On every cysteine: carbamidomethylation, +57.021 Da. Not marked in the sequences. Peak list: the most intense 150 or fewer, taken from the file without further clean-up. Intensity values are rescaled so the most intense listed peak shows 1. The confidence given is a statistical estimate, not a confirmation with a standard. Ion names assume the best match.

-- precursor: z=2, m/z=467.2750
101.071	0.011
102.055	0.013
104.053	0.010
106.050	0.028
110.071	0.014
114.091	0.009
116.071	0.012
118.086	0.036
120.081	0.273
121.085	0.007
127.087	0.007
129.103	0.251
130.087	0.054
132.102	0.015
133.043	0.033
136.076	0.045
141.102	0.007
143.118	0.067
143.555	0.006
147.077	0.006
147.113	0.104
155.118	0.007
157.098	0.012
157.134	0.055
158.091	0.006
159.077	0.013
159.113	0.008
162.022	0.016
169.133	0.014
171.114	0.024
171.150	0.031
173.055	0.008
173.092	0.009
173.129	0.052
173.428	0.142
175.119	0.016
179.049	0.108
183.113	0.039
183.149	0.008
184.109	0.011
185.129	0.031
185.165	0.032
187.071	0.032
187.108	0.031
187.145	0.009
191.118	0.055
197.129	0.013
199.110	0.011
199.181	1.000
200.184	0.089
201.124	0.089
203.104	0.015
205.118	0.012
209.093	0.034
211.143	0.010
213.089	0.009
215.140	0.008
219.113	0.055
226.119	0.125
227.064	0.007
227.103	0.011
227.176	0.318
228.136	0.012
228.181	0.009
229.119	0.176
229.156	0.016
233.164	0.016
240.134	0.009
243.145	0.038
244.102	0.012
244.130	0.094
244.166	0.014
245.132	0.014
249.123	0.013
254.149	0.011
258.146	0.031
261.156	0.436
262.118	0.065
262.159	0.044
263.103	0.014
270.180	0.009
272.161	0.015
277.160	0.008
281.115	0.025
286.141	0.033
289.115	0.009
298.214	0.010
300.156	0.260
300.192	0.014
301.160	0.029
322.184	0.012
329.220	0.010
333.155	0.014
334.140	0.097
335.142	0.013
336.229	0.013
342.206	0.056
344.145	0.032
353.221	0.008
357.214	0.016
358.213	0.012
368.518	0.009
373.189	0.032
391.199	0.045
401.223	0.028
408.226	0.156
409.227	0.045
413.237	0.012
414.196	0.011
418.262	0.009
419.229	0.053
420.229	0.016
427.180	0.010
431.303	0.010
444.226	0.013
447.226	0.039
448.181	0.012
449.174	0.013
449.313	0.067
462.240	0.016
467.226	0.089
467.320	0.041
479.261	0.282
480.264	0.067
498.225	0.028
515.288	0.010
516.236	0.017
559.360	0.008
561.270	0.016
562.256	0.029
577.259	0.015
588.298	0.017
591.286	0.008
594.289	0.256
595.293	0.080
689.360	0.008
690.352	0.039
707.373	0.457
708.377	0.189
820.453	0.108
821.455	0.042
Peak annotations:
120.081	F immonium
121.085	F immonium isotope
129.103	y(1)-H2O
130.087	y(1)-NH3
147.113	y(1)
159.077	DA-CO internal
187.071	DA internal
191.118	AF-CO internal
199.181	a(2)
200.184	a(2) isotope
201.124	LD-CO internal
219.113	AF internal
227.176	b(2)
228.181	b(2) isotope
229.119	LD internal
240.134	y(4)++
243.145	y(2)-H2O
244.130	y(2)-NH3
245.132	y(2)-NH3 isotope
261.156	y(2)
262.118	FN internal
262.159	y(2) isotope
300.156	LDA internal
301.160	LDA internal isotope
333.155	AFN internal
334.140	DAF internal
335.142	DAF internal isotope
391.199	y(3)-NH3
408.226	y(3)
409.227	y(3) isotope
447.226	LDAF internal
448.181	DAFN internal
462.240	y(4)-NH3
479.261	y(4)
480.264	y(4) isotope
577.259	y(5)-NH3
594.289	y(5)
595.293	y(5) isotope
689.360	y(6)-H2O
690.352	y(6)-NH3
707.373	y(6)
708.377	y(6) isotope
820.453	y(7)
821.455	y(7) isotope
Best candidate: LLLDAFNK (very strong)
Chemical formula: C44H72N10O12
Calculated mass: 932.5331 Da
Share of listed intensity explained: 71%
Neutral mass: 932.535 Da
Cleavage: one end was not made by the enzyme
Stretches of unproven order: none

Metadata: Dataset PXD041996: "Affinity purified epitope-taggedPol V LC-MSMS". organism=Arabidopsis thaliana. Conditions of this sample: strain: T87 cell line; material: cultured cells; genotype: stably expressing 3xFLAG-10xHis-NRPE1 and GFP; extract: anti-FLAG affinity purified Pol V complex; medium: JPL3 medium. Peptides were produced with trypsin as the protease. Spectra were acquired by HCD fragmentation; the instrument was Q Exactive.